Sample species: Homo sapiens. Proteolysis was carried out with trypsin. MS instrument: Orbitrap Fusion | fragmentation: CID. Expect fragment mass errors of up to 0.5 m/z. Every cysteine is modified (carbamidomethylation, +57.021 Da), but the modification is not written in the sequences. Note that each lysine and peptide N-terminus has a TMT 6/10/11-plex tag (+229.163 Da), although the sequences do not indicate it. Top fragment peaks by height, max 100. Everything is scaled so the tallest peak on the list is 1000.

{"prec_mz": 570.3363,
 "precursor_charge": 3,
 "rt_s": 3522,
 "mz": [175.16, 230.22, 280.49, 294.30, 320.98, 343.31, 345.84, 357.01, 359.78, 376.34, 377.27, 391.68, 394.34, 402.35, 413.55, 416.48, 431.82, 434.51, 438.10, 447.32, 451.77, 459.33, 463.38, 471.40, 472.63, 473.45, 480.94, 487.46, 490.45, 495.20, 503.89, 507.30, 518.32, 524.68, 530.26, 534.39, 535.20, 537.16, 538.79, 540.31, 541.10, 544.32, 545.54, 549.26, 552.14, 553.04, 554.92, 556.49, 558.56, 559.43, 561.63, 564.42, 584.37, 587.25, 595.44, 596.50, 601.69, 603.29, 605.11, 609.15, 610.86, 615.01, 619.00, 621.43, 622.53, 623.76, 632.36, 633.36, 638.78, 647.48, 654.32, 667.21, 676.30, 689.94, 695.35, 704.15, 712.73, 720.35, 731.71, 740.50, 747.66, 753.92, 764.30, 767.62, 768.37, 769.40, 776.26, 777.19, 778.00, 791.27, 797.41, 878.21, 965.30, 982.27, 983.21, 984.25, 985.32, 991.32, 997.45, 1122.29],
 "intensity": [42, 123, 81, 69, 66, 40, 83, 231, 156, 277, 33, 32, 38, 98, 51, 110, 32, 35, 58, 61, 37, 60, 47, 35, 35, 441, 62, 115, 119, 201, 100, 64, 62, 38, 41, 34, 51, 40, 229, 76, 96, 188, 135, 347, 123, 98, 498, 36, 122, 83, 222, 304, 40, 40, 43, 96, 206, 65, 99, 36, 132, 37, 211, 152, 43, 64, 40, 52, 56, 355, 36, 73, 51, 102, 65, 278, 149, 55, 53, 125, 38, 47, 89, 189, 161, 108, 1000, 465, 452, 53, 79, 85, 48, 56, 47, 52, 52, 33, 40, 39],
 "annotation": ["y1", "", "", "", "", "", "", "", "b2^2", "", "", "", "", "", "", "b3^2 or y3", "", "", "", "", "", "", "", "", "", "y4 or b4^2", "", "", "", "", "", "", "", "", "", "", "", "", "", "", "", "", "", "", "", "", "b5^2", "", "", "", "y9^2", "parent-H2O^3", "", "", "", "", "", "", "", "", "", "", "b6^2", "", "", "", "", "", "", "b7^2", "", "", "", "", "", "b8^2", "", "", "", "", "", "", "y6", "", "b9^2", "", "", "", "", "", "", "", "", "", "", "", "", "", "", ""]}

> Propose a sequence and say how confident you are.
#1 KMLNYQGLQR	99%

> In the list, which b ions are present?
b2, b5, b6, b7, b8 and b9.

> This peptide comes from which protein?
Galactocerebrosidase (GALC, P54803), residues 211 to 220.

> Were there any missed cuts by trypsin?
1; cleavage was missed after K1.